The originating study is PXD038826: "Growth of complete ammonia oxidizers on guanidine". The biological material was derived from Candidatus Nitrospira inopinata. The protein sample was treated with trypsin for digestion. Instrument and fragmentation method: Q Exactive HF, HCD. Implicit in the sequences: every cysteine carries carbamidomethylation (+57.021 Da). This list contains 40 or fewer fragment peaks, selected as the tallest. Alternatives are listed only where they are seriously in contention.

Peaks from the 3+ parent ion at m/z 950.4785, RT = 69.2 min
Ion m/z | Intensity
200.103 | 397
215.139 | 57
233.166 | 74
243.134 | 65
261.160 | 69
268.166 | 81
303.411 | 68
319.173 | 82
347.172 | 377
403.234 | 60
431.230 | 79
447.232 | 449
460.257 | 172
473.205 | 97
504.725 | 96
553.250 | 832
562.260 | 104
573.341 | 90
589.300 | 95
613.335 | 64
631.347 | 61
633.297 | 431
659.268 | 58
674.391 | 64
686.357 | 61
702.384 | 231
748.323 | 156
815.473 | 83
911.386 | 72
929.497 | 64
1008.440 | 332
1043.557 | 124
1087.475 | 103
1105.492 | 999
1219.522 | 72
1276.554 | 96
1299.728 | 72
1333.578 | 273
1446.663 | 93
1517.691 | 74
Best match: AQFILEPGLYSLALGGNPPYDADQSGR [99%]
Modifications: none | Calculated monoisotopic mass: 2848.4032 Da | Precursor mass error: +3.7 ppm | Explained intensity: 89% | Cleavages seen: 17 of 26 | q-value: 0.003 | Species: Candidatus Nitrospira | Cleavage: one end was not made by the enzyme | Residues the ladder does not order: A1-Q2, P7-L12, G16-N17, S25-R27
Ion assignments:
200.103,b2
215.139,internal LE-CO
233.166,internal FI-CO
243.134,internal LE
261.160,internal FI
268.166,internal PGL
319.173,y3
347.172,b3
431.230,internal PGLY
447.232,y4
460.257,b4
473.205,internal PPYD
504.725,y9^2
553.250,y10^2
562.260,y5
573.341,b5
631.347,internal PGLYSL
633.297,y6
659.268,internal PPYDAD
674.391,a6
702.384,b6
748.323,y7
911.386,y8
1008.440,y9
1087.475,y10-H2O
1105.492,y10
1276.554,y12
1333.578,y13
1446.663,y14
1517.691,y15